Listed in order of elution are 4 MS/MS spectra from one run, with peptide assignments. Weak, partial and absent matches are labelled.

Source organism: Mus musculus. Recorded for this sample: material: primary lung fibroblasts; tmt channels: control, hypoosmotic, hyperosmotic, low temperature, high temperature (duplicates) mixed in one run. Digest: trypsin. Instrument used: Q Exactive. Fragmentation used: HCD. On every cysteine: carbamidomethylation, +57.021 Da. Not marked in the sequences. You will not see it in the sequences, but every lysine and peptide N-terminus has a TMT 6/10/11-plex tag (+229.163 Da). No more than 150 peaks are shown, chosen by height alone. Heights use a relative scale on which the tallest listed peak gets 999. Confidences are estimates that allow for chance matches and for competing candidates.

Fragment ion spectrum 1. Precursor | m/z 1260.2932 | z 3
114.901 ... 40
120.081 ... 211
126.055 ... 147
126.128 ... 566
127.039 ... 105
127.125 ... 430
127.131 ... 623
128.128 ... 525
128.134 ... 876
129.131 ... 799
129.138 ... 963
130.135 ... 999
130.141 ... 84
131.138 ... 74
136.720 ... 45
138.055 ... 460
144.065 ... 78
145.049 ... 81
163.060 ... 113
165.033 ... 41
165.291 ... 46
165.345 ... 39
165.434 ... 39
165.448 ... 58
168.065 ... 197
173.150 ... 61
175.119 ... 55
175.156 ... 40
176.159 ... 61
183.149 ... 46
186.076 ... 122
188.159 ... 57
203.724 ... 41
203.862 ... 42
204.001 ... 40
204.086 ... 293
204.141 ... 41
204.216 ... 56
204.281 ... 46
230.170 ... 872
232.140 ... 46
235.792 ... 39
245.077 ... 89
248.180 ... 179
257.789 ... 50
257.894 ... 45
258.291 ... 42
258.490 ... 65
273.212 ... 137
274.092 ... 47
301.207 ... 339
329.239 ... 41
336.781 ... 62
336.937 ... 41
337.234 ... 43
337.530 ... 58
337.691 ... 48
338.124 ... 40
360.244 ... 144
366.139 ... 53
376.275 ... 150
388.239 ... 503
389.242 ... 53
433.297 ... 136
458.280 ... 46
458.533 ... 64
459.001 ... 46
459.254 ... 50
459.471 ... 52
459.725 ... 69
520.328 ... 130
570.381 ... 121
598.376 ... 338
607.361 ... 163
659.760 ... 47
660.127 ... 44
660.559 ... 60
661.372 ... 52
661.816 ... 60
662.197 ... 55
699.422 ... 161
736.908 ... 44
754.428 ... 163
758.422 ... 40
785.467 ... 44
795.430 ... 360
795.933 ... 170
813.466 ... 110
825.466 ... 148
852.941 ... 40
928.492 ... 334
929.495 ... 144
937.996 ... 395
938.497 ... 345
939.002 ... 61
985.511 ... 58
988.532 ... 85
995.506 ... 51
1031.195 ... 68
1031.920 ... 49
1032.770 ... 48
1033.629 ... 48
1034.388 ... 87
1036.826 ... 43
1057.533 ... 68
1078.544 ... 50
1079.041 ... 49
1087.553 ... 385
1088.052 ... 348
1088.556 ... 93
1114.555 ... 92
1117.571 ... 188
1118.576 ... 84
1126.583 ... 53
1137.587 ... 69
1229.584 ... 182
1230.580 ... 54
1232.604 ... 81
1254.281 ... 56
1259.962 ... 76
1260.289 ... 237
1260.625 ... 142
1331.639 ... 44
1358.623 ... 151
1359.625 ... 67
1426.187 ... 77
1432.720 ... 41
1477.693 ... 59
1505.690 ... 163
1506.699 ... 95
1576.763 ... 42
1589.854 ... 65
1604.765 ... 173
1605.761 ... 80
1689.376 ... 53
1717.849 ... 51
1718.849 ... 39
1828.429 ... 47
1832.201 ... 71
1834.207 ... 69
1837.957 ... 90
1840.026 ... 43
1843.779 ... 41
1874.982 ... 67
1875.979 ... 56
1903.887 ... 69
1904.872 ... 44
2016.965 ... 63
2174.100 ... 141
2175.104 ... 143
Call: ASPITNDGEDEFVPSDGLDKDEYAFSSGK picked at isotope +1 (99%)
Formula: C157[13C]12H256N35[15N]3O59
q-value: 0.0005
Fragment assignments:
376.275 → y1
433.297 → y2
520.328 → y3
607.361 → y4
754.428 → y5
825.466 → y6
988.532 → y7
1117.571 → y8
1232.604 → y9
1589.854 → y10
795.430 → y10++
852.941 → y11++
1874.982 → y13
937.996 → y13++
995.506 → y14++
2174.100 → y16
1087.553 → y16++
301.207 → b1
388.239 → b2
598.376 → b4
699.422 → b5
813.466 → b6
928.492 → b7
985.511 → b8
1114.555 → b9
1229.584 → b10
1358.623 → b11
1505.690 → b12
1604.765 → b13
1903.887 → b16
1078.544 → y16-H2O++
273.212 → a1
360.244 → a2
570.381 → a4
785.467 → a6
1477.693 → a12
1576.763 → a13
1254.281 → precursor-NH3+++
1259.962 → precursor+++
245.077 → int ED
120.081 → imm F
230.170 → whole tag
126.128 → tag reporter
127.125 → tag reporter
127.131 → tag reporter
128.128 → tag reporter
128.134 → tag reporter
129.131 → tag reporter
129.138 → tag reporter
130.135 → tag reporter
130.141 → tag reporter
131.138 → tag reporter
389.242 → b2 13C
795.933 → y10++ 13C
929.495 → b7 13C
938.497 → y13++ 13C
939.002 → y13++ 13C2
1079.041 → y16-H2O++ 13C
1088.052 → y16++ 13C
1088.556 → y16++ 13C2
1118.576 → y8 13C
1230.580 → b10 13C
1260.289 → precursor+++ 13C
1260.625 → precursor+++ 13C2
1359.625 → b11 13C
1506.699 → b12 13C
1605.761 → b13 13C
1875.979 → y13 13C
2175.104 → y16 13C

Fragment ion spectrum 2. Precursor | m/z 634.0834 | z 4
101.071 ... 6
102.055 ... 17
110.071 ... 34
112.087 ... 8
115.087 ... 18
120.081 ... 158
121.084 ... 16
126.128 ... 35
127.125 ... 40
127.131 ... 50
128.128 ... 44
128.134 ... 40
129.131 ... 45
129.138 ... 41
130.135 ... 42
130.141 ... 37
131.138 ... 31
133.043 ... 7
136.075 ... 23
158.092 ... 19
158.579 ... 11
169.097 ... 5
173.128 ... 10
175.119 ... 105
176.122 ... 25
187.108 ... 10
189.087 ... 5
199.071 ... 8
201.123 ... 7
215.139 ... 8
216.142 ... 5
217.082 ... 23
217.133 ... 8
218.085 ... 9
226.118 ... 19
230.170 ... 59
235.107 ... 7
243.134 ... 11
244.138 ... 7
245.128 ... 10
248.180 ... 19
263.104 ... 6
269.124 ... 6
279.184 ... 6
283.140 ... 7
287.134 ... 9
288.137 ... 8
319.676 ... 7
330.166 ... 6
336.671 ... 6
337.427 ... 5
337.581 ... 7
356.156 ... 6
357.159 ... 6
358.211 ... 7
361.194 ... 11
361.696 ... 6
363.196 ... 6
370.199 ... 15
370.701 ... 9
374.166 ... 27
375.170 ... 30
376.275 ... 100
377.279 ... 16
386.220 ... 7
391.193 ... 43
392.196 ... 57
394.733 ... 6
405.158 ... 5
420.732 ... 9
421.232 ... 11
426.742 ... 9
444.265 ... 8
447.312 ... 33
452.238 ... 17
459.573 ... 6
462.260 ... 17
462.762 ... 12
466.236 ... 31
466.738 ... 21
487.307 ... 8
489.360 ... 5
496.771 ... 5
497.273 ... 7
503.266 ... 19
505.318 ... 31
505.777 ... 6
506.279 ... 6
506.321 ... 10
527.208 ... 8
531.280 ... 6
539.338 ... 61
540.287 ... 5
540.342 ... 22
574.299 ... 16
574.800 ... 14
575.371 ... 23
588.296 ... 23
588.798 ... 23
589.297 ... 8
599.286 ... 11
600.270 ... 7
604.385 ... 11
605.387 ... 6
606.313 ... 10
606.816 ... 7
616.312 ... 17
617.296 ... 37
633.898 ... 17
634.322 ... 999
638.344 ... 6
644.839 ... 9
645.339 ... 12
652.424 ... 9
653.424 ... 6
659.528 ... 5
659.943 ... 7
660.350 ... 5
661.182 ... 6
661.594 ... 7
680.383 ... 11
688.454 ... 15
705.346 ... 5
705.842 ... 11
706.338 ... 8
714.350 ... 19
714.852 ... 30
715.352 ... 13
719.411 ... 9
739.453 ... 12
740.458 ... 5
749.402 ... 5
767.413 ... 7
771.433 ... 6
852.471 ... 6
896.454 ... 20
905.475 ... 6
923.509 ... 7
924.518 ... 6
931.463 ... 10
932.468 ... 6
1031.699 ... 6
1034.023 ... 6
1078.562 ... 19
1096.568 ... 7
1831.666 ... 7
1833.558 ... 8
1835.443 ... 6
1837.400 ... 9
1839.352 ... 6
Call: AVFSHCPFLLPQ(+0.98)GEDVEK picked at isotope +1 (75%) or AVFSHCPFLLPQGEDVEK picked at isotope +2 (15%)
Fragment assignments for the leading candidate:
376.275 → y1
505.318 → y2
604.385 → y3
719.411 → y4
905.475 → y6
771.433 → b5
386.220 → b5++
931.463 → b6
466.236 → b6++
588.296 → b8++
644.839 → b9++
487.307 → y2-H2O
358.211 → int PFL
405.158 → int CPF
102.055 → imm E
110.071 → imm H
120.081 → imm F
133.043 → imm C(cam)
230.170 → whole tag
126.128 → tag reporter
127.125 → tag reporter
127.131 → tag reporter
128.128 → tag reporter
128.134 → tag reporter
129.131 → tag reporter
129.138 → tag reporter
130.135 → tag reporter
130.141 → tag reporter
131.138 → tag reporter
121.084 → imm F 13C
377.279 → y1 13C
466.738 → b6++ 13C
506.321 → y2 13C
588.798 → b8++ 13C
589.297 → b8++ 13C2
605.387 → y3 13C
645.339 → b9++ 13C
932.468 → b6 13C

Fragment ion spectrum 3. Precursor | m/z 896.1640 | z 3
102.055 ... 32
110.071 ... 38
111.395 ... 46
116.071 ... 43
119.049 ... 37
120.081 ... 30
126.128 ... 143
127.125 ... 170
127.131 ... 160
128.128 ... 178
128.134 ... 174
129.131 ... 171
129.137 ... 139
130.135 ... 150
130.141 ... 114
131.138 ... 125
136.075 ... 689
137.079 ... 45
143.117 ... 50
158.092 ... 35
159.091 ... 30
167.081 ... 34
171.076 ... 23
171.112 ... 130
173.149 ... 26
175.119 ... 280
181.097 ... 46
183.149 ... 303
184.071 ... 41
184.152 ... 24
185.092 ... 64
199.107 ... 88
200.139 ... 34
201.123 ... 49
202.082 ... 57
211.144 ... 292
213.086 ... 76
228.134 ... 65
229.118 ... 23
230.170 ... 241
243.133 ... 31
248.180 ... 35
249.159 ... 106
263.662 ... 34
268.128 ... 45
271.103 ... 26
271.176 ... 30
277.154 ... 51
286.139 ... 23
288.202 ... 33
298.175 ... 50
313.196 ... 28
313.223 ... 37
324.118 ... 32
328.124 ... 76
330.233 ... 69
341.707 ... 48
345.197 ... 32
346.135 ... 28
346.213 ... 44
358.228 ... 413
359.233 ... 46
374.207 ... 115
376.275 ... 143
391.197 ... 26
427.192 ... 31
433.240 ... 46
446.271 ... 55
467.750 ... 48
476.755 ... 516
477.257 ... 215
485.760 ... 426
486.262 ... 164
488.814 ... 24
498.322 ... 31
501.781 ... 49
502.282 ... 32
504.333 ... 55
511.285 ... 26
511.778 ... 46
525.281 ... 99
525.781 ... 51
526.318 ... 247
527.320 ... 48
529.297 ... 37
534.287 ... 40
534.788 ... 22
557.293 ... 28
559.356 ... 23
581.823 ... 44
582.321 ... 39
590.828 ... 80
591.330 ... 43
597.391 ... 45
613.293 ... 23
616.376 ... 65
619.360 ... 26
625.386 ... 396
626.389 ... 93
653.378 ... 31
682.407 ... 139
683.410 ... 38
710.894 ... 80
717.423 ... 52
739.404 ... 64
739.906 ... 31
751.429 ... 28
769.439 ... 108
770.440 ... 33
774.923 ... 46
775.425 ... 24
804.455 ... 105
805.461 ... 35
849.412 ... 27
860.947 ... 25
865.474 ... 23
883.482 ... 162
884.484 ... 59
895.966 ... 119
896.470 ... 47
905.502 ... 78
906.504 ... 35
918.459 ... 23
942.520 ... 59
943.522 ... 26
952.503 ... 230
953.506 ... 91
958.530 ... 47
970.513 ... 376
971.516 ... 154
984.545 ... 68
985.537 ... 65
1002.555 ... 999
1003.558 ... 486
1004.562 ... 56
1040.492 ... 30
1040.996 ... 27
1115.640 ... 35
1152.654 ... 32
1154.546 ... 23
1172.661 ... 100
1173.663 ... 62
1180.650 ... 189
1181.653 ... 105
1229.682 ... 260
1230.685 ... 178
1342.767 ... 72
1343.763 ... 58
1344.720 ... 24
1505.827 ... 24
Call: QPAVGSNSPLYLGGIPTSTGLSALR picked at isotope +1 (99%)
Formula: C116[13C]4H198N31[15N]O37
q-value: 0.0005
Fragment assignments:
175.119 → y1
288.202 → y2
446.271 → y4
559.356 → y5
616.376 → y6
717.423 → y7
804.455 → y8
905.502 → y9
1002.555 → y10
501.781 → y10++
1115.640 → y11
1172.661 → y12
1229.682 → y13
1342.767 → y14
1505.827 → y15
358.228 → b1
526.318 → b3
625.386 → b4
682.407 → b5
769.439 → b6
883.482 → b7
970.513 → b8
1180.650 → b10
158.092 → y1-NH3
271.176 → y2-NH3
984.545 → y10-H2O
751.429 → b6-H2O
865.474 → b7-H2O
952.503 → b8-H2O
330.233 → a1
498.322 → a3
597.391 → a4
942.520 → a8
1152.654 → a10
143.117 → int AV-CO
167.081 → int SP-H2O
171.112 → int AV
181.097 → int PT-H2O
183.149 → int PL-CO
184.071 → int SN-H2O
185.092 → int SP
199.107 → int PT
201.123 → int LS
202.082 → int SN
211.144 → int PL
228.134 → int AVG
249.159 → int LY-CO
268.128 → int PTS-H2O
277.154 → int LY
286.139 → int PTS
298.175 → int SPL
346.135 → int GSNS
374.207 → int PLY
391.197 → int YLGG
557.293 → int PTSTGL
136.075 → imm Y
230.170 → whole tag
126.128 → tag reporter
127.125 → tag reporter
127.131 → tag reporter
128.128 → tag reporter
128.134 → tag reporter
129.131 → tag reporter
129.137 → tag reporter
130.135 → tag reporter
130.141 → tag reporter
131.138 → tag reporter
137.079 → imm Y 13C
184.152 → int PL-CO 13C
359.233 → b1 13C
502.282 → y10++ 13C
527.320 → b3 13C
626.389 → b4 13C
683.410 → b5 13C
770.440 → b6 13C
805.461 → y8 13C
884.484 → b7 13C
906.504 → y9 13C
943.522 → a8 13C
953.506 → b8-H2O 13C
971.516 → b8 13C
1003.558 → y10 13C
1004.562 → y10 13C2
1173.663 → y12 13C
1181.653 → b10 13C
1230.685 → y13 13C
1343.763 → y14 13C

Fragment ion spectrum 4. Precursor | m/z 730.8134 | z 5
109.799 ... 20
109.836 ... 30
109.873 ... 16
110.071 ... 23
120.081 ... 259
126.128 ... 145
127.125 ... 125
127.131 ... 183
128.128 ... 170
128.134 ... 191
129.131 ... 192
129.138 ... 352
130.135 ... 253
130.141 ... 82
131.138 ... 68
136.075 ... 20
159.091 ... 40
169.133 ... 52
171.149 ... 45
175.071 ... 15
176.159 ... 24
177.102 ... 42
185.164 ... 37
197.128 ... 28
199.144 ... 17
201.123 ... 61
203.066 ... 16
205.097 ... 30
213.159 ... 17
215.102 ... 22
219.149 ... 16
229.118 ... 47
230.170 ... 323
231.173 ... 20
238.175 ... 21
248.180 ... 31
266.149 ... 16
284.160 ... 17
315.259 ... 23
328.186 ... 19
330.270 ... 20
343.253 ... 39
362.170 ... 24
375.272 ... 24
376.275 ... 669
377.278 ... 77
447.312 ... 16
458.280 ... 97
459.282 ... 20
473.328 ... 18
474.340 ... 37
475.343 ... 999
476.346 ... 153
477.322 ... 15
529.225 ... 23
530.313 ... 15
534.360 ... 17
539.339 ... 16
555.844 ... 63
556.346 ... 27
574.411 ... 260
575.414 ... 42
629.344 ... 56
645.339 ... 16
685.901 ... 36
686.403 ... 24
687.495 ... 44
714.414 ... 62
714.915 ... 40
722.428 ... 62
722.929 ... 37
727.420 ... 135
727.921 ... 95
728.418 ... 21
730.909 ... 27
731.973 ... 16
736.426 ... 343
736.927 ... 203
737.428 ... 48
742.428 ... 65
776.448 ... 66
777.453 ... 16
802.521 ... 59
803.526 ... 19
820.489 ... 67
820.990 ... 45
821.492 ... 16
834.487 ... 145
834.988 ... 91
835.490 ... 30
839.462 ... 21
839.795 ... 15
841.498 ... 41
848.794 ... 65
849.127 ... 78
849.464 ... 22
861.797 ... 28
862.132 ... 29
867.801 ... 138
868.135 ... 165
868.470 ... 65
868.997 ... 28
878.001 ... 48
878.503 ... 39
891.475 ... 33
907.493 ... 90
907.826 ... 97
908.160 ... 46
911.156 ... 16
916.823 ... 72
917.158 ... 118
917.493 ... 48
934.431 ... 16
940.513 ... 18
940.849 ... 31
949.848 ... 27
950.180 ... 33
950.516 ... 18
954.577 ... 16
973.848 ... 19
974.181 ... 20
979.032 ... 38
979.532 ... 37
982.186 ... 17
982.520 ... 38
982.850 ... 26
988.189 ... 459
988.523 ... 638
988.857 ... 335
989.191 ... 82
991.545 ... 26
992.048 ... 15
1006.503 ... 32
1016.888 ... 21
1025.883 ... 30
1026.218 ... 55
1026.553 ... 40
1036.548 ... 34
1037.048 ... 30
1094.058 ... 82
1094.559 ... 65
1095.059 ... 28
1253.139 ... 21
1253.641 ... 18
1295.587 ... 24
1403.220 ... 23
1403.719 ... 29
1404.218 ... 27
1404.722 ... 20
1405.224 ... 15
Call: IDGNLVIRPYTPVSSDDDKGFVDLVVK picked at isotope +1 (99%)
Formula: C157[13C]12H273N36[15N]3O49
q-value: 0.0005
Fragment assignments:
376.275 → y1
475.343 → y2
238.175 → y2++
574.411 → y3
687.495 → y4
802.521 → y5
991.545 → y14++
343.253 → b1
458.280 → b2
629.344 → b4
742.428 → b5
841.498 → b6
954.577 → b7
555.844 → b8++
685.901 → b10++
736.426 → b11++
834.487 → b13++
878.001 → b14++
979.032 → b16++
1036.548 → b17++
1094.058 → b18++
848.794 → b19+++
867.801 → b20+++
916.823 → b21+++
949.848 → b22+++
988.189 → b23+++
1025.883 → b24+++
727.420 → b11-H2O++
868.997 → b14-H2O++
315.259 → a1
169.133 → int PV-CO
171.149 → int VV-CO
175.071 → int SS
177.102 → int GF-CO
185.164 → int LV-CO
197.128 → int PV
199.144 → int VV
201.123 → int DL-CO
203.066 → int SD
205.097 → int GF
213.159 → int LV
215.102 → int VD
229.118 → int DL
266.149 → int PVS-H2O
284.160 → int PVS
328.186 → int VDL
362.170 → int PYT
530.313 → int DKG
645.339 → int DDKG
120.081 → imm F
136.075 → imm Y
230.170 → whole tag
126.128 → tag reporter
127.125 → tag reporter
127.131 → tag reporter
128.128 → tag reporter
128.134 → tag reporter
129.131 → tag reporter
129.138 → tag reporter
130.135 → tag reporter
130.141 → tag reporter
131.138 → tag reporter
231.173 → whole tag 13C
377.278 → y1 13C
459.282 → b2 13C
476.346 → y2 13C
556.346 → b8++ 13C
575.414 → y3 13C
686.403 → b10++ 13C
727.921 → b11-H2O++ 13C
728.418 → b11-H2O++ 13C2
736.927 → b11++ 13C
737.428 → b11++ 13C2
803.526 → y5 13C
834.988 → b13++ 13C
835.490 → b13++ 13C2
849.127 → b19+++ 13C
849.464 → b19+++ 13C2
868.135 → b20+++ 13C
868.470 → b20+++ 13C2
878.503 → b14++ 13C
917.158 → b21+++ 13C
917.493 → b21+++ 13C2
950.180 → b22+++ 13C
950.516 → b22+++ 13C2
979.532 → b16++ 13C
988.523 → b23+++ 13C
988.857 → b23+++ 13C2
989.191 → b23+++ 13C3
992.048 → y14++ 13C
1026.218 → b24+++ 13C
1026.553 → b24+++ 13C2
1037.048 → b17++ 13C
1094.559 → b18++ 13C
1095.059 → b18++ 13C2